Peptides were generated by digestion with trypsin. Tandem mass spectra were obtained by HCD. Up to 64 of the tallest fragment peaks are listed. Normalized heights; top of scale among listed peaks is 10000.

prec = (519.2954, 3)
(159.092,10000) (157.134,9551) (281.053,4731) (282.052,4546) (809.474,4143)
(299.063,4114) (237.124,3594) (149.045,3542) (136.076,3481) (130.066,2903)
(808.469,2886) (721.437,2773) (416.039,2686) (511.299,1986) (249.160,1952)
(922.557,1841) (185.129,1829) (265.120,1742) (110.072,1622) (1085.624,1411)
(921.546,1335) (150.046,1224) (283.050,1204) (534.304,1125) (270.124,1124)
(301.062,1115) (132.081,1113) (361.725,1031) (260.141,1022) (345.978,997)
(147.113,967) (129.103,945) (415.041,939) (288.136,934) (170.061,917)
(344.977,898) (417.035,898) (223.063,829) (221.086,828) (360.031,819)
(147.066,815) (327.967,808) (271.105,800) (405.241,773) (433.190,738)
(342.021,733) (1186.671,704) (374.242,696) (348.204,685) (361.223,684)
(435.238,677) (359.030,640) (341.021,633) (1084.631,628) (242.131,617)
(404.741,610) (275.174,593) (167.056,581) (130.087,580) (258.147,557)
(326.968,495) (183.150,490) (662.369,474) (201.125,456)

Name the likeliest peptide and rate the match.
AIWTYISPIHVQK (99%)

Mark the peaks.
110.072 imm. H
129.103 y1-H2O
130.087 y1-NH3
136.076 imm. Y
147.113 y1
157.134 a2
159.092 imm. W
185.129 b2
258.147 y2-NH3
275.174 y2
348.204 int PIH
361.223 y6++
374.242 y3
404.741 y7++
435.238 int SPIH
511.299 y4
534.304 y9-NH3++
721.437 y6
808.469 y7
921.546 y8
1084.631 y9

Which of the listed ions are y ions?
y1, y2, y3, y4, y6, y7, y8 and y9.